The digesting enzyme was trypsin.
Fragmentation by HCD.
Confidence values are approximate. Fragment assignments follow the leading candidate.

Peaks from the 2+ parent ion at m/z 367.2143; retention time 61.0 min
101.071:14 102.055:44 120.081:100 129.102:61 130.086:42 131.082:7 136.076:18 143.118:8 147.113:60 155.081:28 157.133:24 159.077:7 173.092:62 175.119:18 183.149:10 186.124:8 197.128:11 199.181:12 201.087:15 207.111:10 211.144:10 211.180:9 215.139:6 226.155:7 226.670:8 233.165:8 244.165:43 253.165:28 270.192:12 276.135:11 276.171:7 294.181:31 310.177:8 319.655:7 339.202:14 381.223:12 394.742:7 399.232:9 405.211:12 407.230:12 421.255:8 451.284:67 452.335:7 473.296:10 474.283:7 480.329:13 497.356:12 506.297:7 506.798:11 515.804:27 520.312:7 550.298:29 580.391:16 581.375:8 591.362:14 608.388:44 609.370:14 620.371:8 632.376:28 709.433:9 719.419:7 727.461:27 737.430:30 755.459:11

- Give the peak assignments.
  y1: 147.11
y2: 244.17
y6: 632.38
b2: 159.08
y1-H2O: 129.10
y1-NH3: 130.09
y2-H2O: 226.16
a2: 131.08
internal-GFA: 276.14
immonium F: 120.08

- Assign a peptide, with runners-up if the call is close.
  TGFAIPK
Certainty: probable, 95%